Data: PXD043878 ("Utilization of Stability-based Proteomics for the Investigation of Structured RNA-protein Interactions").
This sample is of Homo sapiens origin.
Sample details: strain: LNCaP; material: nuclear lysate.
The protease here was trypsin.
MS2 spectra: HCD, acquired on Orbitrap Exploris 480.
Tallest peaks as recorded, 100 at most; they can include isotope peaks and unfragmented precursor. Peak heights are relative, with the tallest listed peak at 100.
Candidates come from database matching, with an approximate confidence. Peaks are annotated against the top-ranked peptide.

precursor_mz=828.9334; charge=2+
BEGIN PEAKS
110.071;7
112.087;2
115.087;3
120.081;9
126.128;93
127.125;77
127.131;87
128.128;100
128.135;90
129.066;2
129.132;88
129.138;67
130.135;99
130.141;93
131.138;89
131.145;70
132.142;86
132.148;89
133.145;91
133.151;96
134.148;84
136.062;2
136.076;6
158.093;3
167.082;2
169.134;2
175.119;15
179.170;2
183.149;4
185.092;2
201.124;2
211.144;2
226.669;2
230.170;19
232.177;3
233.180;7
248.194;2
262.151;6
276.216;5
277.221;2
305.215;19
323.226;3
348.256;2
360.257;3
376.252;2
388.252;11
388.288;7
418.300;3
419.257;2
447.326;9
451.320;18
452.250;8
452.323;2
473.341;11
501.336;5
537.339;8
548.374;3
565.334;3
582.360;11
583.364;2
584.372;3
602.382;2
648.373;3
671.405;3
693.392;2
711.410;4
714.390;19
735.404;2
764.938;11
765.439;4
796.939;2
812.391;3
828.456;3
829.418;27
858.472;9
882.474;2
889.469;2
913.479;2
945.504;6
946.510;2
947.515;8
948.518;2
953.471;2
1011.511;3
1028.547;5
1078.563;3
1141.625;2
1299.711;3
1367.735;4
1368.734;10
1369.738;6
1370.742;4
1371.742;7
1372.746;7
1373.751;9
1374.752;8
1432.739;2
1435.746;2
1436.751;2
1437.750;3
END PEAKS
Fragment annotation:
m/z 451.320: y1
m/z 582.360: y2
m/z 711.410: y3
m/z 858.472: y4
m/z 945.504: y5
m/z 452.250: b1
m/z 565.334: b2
m/z 693.392: y3-H2O
m/z 1028.547: y6-CH4SO
m/z 1141.625: y7-CH4SO
m/z 501.336: b2-CH4SO
m/z 648.373: b3-CH4SO
m/z 735.404: b4-CH4SO
m/z 882.474: b5-CH4SO
m/z 1011.511: b6-CH4SO
m/z 537.339: a2
m/z 796.939: p-CH4SO++
m/z 120.081: immonium F
m/z 305.215: cleaved tag
m/z 126.128: reporter ion
m/z 127.125: reporter ion
m/z 127.131: reporter ion
m/z 128.128: reporter ion
m/z 128.135: reporter ion
m/z 129.132: reporter ion
m/z 129.138: reporter ion
m/z 130.135: reporter ion
m/z 130.141: reporter ion
m/z 131.138: reporter ion
m/z 131.145: reporter ion
m/z 132.142: reporter ion
m/z 132.148: reporter ion
m/z 133.145: reporter ion
m/z 133.151: reporter ion
m/z 134.148: reporter ion
m/z 452.323: y1 isotope
m/z 583.364: y2 isotope
m/z 946.510: y5 isotope
Peptide call: (+304.21)-M(+15.99)IM(+15.99)SFEMK(+304.21) - 0.99
Mods: a TMTpro tag on the N-terminus, oxidation on M1, oxidation on M3 and a TMTpro tag on K8
Precursor mass error: -3.6 ppm
Cleavages seen: 7 of 7
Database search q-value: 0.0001
Species: Homo sapiens